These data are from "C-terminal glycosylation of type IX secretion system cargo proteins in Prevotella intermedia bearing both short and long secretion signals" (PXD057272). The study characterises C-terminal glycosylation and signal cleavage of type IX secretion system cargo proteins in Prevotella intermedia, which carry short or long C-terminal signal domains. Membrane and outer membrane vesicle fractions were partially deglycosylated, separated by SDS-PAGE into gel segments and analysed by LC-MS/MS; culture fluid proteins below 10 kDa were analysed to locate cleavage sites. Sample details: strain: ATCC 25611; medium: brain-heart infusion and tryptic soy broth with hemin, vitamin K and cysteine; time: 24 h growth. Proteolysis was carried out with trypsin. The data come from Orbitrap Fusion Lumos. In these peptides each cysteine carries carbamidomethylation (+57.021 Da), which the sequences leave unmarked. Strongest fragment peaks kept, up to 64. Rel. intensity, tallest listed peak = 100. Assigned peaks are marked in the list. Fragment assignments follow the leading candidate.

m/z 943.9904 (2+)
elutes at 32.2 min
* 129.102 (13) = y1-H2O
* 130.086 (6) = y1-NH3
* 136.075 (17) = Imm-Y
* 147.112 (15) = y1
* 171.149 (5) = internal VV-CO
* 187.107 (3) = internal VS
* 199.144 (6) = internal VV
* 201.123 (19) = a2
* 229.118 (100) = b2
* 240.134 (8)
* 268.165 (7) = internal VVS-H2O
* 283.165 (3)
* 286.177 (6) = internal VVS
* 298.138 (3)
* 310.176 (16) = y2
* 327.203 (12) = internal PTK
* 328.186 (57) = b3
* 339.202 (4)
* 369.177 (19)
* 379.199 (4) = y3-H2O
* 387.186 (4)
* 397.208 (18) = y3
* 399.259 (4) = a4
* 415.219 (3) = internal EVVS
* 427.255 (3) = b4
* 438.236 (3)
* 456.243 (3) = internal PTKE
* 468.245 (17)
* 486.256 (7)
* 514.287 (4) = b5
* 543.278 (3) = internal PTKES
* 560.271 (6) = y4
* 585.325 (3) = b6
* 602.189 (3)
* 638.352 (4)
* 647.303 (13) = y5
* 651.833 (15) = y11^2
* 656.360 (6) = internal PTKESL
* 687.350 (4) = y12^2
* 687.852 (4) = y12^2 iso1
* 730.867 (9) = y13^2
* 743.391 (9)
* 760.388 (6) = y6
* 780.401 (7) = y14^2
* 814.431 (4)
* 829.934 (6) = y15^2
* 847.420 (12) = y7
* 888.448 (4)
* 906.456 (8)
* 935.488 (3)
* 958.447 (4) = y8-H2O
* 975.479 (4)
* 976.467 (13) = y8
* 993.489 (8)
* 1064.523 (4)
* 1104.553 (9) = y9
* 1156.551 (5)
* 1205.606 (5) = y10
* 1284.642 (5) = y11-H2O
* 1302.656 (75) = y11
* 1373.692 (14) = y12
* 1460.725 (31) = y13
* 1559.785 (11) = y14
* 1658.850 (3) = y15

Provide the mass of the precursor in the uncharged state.
1885.966 Da, where the mass equals 2 times (m/z − 1.00728).

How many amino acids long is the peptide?
It has 17 residues.

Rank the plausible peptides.
VEVVSAPTKESLSYSYK - 0.99

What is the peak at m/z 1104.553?
You are looking at y9 at m/z 1104.553, which corresponds to the last 9 residues (KESLSYSYK), charge 1+.

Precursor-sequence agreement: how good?
Theoretical m/z 943.9909; mass error -0.6 ppm.